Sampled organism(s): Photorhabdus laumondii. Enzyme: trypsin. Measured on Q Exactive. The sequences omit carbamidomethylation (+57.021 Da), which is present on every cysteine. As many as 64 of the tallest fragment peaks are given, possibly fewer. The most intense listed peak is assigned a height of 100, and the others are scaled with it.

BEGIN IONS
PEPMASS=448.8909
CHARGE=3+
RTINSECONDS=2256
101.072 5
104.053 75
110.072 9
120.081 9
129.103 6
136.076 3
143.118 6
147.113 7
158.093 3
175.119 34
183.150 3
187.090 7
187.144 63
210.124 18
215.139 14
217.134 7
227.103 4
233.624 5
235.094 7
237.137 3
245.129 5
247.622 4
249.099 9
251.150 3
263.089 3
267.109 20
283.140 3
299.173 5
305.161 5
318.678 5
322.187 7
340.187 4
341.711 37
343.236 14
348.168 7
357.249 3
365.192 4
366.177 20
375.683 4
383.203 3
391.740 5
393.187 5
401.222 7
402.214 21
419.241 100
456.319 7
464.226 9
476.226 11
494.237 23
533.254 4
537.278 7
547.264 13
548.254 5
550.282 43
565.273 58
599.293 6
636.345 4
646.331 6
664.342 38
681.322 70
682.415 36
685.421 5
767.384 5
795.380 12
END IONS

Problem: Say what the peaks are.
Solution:
mz,ion
175.119,y1
322.187,y2
419.241,y3
210.124,y3²⁺
550.282,y4
681.322,y5
267.109,b2
366.177,b3
494.237,b4
247.622,b4²⁺
565.273,b5
283.140,b5²⁺
664.342,b6
795.380,b7
158.093,y1-NH3
305.161,y2-NH3
402.214,y3-NH3
533.254,y4-NH3
249.099,b2-H2O
348.168,b3-H2O
476.226,b4-H2O
547.264,b5-H2O
646.331,b6-H2O
537.278,a5
636.345,a6
767.384,a7
217.134,int(PF-CO)
235.094,int(MM-CO)
237.137,int(HV)
245.129,int(PF)
263.089,int(MM)
299.173,int(VQA)
365.192,int(HVQ)
101.072,imm(Q)
104.053,imm(M)
110.072,imm(H)
120.081,imm(F)

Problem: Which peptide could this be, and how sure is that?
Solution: EHVQAVMMPFR
Match probability: 99%
Other possibilities: -

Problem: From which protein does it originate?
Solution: Glutamine-dependent NAD(+) synthetase (nadE, A0A6L9JPN5), residues 307 to 317.

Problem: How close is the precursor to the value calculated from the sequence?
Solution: The calculated m/z equals 448.8899; accordingly, the error equals +2.2 ppm.